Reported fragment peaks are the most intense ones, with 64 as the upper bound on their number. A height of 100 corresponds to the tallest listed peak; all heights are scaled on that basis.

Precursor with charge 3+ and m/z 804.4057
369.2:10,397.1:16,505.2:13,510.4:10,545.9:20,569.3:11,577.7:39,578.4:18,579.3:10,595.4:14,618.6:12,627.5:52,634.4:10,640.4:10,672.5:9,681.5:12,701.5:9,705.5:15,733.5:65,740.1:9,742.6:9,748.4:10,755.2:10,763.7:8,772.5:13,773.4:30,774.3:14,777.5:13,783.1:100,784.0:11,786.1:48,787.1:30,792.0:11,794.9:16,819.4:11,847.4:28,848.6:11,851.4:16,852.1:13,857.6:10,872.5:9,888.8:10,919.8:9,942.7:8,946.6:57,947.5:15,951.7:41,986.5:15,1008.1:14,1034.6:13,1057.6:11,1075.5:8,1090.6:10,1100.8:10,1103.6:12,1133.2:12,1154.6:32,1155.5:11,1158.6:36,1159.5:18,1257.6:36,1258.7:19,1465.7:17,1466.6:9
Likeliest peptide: [Gln->pyro-Glu]-QADVISLHVPDVPANVHM[Oxidation]INDK - confident, 99%
Mods: cyclisation to pyroglutamate on the N-terminus and oxidation on M18; Molecular formula: C105H167N29O34S; Calculated mass: 2410.1951 Da; Mass error: +0.1 ppm; Matched intensity: 63%; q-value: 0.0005; Residues the ladder does not order: Q1-V4, S6-L7, P10-D11, P13-A14, M18-N20
Fragment ions:
397.1	b4
510.4	b5
569.3	a6
577.7	y10^2
627.5	y11^2
733.5	y13^2
773.4	y6
774.3	y6 isotope
783.1	y14^2
847.4	b8
848.6	b8 isotope
851.4	y15^2
872.5	y7
888.8	b17^2
946.6	b9
947.5	b9 isotope
951.7	y17^2
986.5	y8
1008.1	y18^2
1057.6	y9 or y19^2
1075.5	b20^2
1133.2	b21^2
1154.6	y10
1155.5	y10 isotope
1158.6	b11
1159.5	b11 isotope
1257.6	b12
1258.7	b12 isotope
1465.7	y13
1466.6	y13 isotope

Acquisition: Digestion enzyme: trypsin. Setup: LTQ Orbitrap Velos, CID. Low-resolution MS/MS; allow 0.5 m/z on fragment masses.